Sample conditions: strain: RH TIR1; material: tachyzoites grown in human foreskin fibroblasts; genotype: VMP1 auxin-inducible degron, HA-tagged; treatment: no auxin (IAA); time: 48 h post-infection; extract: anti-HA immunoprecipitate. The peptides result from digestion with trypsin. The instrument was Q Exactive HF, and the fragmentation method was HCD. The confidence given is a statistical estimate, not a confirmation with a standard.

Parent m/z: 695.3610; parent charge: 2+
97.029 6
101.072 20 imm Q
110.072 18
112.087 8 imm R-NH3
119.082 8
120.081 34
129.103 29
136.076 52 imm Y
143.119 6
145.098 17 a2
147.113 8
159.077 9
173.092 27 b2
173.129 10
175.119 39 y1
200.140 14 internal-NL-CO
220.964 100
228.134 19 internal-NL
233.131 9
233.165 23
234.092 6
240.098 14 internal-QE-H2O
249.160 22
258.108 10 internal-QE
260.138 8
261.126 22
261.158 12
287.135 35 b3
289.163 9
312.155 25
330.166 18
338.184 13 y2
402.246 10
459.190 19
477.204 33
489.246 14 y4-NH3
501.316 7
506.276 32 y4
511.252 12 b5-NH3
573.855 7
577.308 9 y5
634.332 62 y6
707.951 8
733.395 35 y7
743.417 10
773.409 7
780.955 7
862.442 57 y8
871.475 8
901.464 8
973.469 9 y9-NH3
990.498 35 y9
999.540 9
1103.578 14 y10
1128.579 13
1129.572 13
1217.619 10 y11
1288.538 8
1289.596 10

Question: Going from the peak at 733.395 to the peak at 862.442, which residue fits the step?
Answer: The gap comes to 129.047. The residue that fits is glutamate (E), residue mass 129.043.

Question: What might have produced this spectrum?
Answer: TANLQEVGAPAYR
Certainty: 0.99
Alternative assignments: none

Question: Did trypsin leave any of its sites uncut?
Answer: Count: 0.

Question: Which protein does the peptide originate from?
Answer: DEAH-box RNA/DNA helicase, putative (BN1205_009850, B9QI34), residues 1982 to 1994.

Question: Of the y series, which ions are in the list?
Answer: y1, y2, y4, y5, y6, y7, y8, y9, y10 and y11.